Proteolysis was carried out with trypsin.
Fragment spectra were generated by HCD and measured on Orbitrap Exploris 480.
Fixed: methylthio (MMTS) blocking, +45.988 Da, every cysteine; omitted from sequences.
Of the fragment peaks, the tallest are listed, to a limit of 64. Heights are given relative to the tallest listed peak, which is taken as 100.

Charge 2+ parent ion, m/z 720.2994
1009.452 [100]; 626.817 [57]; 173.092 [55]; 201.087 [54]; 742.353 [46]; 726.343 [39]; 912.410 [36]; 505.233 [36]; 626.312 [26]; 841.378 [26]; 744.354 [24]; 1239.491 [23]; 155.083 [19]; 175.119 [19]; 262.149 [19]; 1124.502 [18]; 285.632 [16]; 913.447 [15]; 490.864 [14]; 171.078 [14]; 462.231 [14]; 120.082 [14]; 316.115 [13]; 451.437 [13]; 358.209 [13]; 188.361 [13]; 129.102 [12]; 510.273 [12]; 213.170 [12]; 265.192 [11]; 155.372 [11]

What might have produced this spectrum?
AEDDPADTYAESR
Match confidence: near certain

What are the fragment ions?
173.092 [a2], 175.119 [y1], 201.087 [b2], 262.149 [y2], 316.115 [b3], 462.231 [y4], 505.233 [y9++], 726.343 [y6], 841.378 [y7], 912.410 [y8], 1009.452 [y9], 1124.502 [y10], 1239.491 [y11]

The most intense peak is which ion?
The signal at m/z 1009.452 corresponds to y9, namely the last 9 residues (PADTYAESR), charge 1+.